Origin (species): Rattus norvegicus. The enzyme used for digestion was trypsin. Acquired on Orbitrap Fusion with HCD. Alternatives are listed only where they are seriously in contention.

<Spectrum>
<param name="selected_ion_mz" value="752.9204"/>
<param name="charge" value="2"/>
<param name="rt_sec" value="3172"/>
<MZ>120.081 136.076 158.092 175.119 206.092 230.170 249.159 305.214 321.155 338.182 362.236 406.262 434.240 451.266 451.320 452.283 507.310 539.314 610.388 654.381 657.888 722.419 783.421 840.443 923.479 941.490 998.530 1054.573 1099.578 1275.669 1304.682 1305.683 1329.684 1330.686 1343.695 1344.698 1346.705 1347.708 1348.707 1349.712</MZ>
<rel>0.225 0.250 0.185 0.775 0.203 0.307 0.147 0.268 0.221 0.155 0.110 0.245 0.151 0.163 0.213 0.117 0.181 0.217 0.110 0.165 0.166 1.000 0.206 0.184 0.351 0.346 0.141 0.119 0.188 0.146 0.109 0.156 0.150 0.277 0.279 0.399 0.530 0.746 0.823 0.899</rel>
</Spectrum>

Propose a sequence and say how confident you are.
(tmtpro)-TTFEGTILYR (firm)

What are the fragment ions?
175.119: y1, 338.182: y2, 451.266: y3, 722.419: y6, 998.530: y8, 1099.578: y9, 406.262: b1, 507.310: b2, 654.381: b3, 783.421: b4, 840.443: b5, 941.490: b6, 1054.573: b7, 158.092: y1-17, 321.155: y2-17, 434.240: y3-17, 923.479: b6-18, 120.081: imm(F), 136.076: imm(Y), 305.214: intact tag

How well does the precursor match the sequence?
The m/z calculates to 752.9202, so the error is +0.3 ppm.

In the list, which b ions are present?
b1, b2, b3, b4, b5, b6 and b7.

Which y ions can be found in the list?
y1, y2, y3, y6, y8 and y9.